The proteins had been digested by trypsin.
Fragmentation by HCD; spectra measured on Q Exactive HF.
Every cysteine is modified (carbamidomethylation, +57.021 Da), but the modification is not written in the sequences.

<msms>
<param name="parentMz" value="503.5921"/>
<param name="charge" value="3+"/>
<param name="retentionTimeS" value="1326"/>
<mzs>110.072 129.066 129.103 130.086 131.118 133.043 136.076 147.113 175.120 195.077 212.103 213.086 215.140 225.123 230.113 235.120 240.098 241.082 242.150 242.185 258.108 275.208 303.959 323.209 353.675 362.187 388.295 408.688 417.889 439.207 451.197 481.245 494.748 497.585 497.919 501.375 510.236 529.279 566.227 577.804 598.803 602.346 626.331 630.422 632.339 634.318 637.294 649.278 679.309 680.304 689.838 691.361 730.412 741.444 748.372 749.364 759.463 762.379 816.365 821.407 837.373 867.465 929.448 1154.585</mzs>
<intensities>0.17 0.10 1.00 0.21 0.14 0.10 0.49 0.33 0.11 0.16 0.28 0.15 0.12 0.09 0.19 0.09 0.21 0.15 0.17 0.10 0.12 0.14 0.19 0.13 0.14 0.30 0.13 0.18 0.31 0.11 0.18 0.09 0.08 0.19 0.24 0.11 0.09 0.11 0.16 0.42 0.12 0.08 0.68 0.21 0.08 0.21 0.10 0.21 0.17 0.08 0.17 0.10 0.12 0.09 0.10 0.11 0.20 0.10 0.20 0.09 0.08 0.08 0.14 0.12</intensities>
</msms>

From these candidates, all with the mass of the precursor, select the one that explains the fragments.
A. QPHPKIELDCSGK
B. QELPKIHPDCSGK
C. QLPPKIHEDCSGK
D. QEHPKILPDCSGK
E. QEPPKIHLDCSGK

Option E: QEPPKIHLDCSGK. Series b and y, matched ions: 4 for A, 5 for B, 5 for C, 5 for D and 12 for E.

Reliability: 90%
Annotated peaks:
ion	m/z
imm. H	110.07
y1-H2O	129.10
y1-NH3	130.09
imm. C(cam)	133.04
y1	147.11
a2	230.11
b2-H2O	240.10
b2-NH3	241.08
b2	258.11
int(PPK)	323.21
y7(2+)	408.69
y11(3+)	417.89
y4	451.20
prec-H2O(3+)	497.59
prec-NH3(3+)	497.92
y9(2+)	529.28
y5	566.23
y10(2+)	577.80
y11(2+)	626.33
y6	679.31
y7	816.37
y8	929.45
y10	1154.59